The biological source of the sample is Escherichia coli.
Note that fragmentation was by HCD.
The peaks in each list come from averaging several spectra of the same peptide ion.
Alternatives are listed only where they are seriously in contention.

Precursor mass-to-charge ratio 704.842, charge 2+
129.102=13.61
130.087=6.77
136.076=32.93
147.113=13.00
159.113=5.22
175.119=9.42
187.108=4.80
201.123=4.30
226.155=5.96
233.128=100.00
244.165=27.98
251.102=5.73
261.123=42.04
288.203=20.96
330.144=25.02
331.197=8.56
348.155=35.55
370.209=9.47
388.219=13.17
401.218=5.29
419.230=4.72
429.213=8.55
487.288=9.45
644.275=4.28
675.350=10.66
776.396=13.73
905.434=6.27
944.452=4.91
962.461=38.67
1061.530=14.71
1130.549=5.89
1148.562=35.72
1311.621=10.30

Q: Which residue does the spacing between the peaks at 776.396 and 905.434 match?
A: Peak-to-peak difference 129.038; matches glutamate (E), residue mass 129.043.

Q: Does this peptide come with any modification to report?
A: Modifications to report: none.

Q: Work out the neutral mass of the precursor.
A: 1407.669 Da, obtained as 2 × (m/z − 1.00728).

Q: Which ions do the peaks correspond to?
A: 233.128: a(2), 261.123: b(2), 962.461: y(10), 1148.562: y(12), 348.155: b(3), 136.076: Y immonium, 244.165: y(2), 330.144: b(3)-H2O, 1061.530: y(11), 776.396: y(8), 129.102: y(1)-H2O, 388.219: y(4), 147.113: y(1), 675.350: y(7), 1311.621: y(13), 370.209: y(4)-H2O, 487.288: y(5), 331.197: y(3), 429.213: b(4)-H2O, 130.087: y(1)-NH3, 905.434: y(9), 226.155: y(2)-H2O, 1130.549: y(12)-H2O, 251.102: internal YS, 159.113: internal SV-CO, 944.452: y(10)-H2O, 187.108: internal SV

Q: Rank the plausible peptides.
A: PYSVGETGMVGSPK, 0.99

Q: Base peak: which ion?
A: Identity of m/z 233.128: a(2) - the first 2 residues (PY), charge 1+, minus CO.

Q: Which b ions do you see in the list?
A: b2 and b3.

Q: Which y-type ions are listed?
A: y1, y2, y3, y4, y5, y7, y8, y9, y10, y11, y12 and y13.